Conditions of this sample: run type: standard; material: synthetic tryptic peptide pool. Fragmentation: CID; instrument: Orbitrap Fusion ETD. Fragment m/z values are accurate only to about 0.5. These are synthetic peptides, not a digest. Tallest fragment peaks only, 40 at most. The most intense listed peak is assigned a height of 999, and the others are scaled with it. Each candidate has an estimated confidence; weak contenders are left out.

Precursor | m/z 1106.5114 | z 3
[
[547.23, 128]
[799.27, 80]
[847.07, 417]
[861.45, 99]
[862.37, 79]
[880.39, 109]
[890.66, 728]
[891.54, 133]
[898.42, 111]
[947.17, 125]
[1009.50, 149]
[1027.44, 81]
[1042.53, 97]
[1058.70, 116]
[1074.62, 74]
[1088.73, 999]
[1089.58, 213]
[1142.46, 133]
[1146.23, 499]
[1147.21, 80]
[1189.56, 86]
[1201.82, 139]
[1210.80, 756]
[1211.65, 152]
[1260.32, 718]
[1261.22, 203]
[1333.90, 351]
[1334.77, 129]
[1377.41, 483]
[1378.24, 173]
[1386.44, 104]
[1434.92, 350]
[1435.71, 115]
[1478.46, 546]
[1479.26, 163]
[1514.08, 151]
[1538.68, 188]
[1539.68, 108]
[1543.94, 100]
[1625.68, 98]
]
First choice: GSFASDSFVEDPWLSPKYDAQESQVSLDGR 99%
Theoretical neutral mass: 3316.5160 Da
Precursor error: -1.1 ppm
Intensity explained: 82%
Backbone bonds with an ion: 17 of 29
Measured neutral mass: 3316.512 Da
Order not shown by the fragments: G1-S2, P12-W13, P16-D19, A20-E22, S23-V25, S26-D28, G29-R30
Assignments: y(5) = 547.23 | b(8) = 799.27 | y(15)++ = 847.07 | y(8) = 861.45 | b(9)-H2O = 880.39 | y(16)++ = 890.66 | b(9) = 898.42 | y(17)++ = 947.17 | b(10)-H2O or y(27)+++ = 1009.50 | b(10) = 1027.44 | y(28)+++ = 1058.70 | y(19)++ = 1088.73 | b(11) = 1142.46 | y(20)++ = 1146.23 | y(11) = 1189.56 | y(21)++ = 1210.80 | y(22)++ = 1260.32 | y(23)++ = 1333.90 | y(24)++ = 1377.41 | b(25)++ = 1386.44 | y(25)++ = 1434.92 | y(26)++ = 1478.46 | y(27)++ = 1514.08 | b(14) = 1538.68 | b(14) iso1 = 1539.68 | b(28)++ = 1543.94 | b(15) = 1625.68